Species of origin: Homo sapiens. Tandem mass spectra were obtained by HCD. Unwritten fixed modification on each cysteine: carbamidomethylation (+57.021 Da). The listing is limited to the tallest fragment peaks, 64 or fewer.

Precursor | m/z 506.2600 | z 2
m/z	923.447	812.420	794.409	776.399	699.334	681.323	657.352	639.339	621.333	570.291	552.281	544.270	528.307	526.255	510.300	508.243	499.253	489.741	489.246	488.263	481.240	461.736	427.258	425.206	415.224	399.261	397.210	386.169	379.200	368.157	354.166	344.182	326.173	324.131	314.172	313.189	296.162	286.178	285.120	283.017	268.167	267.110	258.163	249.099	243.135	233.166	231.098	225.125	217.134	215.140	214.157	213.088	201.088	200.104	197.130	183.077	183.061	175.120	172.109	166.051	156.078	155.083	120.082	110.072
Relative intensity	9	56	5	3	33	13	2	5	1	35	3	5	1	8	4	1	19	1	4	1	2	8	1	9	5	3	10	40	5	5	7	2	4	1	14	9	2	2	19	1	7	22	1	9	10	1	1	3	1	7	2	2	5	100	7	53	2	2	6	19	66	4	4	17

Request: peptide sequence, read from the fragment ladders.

The precursor appears at m/z 506.2600 with charge 2+; its neutral mass is 1010.505 Da.

The y series goes from the C-terminus, and its starting value is water plus a proton (19.018):
y1 156.078: +137.060 = H
y2 285.120: +129.042 = E
y3 386.169: +101.049 = T
y4 499.253: +113.084 = L/I
y5 570.291: +71.038 = A
y6 699.334: +129.043 = E
y7 812.420: +113.086 = L/I
Intact peptide (MH+) less the final y ion: 199.09 = maybe A + Q; order not shown

Take a proton (1.007) as the start and read the b series from the N-terminus:
b2 200.104: +199.097 = maybe A + Q; order not shown
b3 313.189: +113.085 = L/I

What the steps support is <gap 199.097>LEALTEH; they leave the rest open. Read L as L or I.

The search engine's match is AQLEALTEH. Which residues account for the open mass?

AQ accounts for the 199.097 gap (calc. 199.096).
Its calculated mass is 1010.503 Da, and the precursor gives 1010.505.

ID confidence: high, 90%
What each peak is: y(1) +H (156.08), y(2) +E (285.12), y(3) +T (386.17), y(4) +L (499.25), y(5) +A (570.29), y(6) +E (699.33), y(7) +L (812.42), b(2) +AQ (200.10), b(3) +L (313.19), y(2)-H2O (267.11), y(3)-H2O (368.16), y(4)-H2O (481.24), y(5)-H2O (552.28), y(6)-H2O (681.32), y(7)-H2O (794.41), y(8)-NH3 (923.45), y(8)-H2O++ (461.74), b(2)-NH3 (183.08), b(3)-NH3 (296.16), b(4)-NH3 (425.21), a(2) (172.11), int. LT-H2O (197.13), int. EA (201.09), int. TE-H2O (213.09), int. LT (215.14), int. LE-H2O (225.13), int. TE (231.10), int. LE (243.14), int. ALT-H2O (268.17), int. ALT (286.18), int. LEA (314.17), int. LTE-H2O (326.17), int. LTE (344.18), int. EALT (415.22), int. LEAL (427.26), Imm-H (110.07)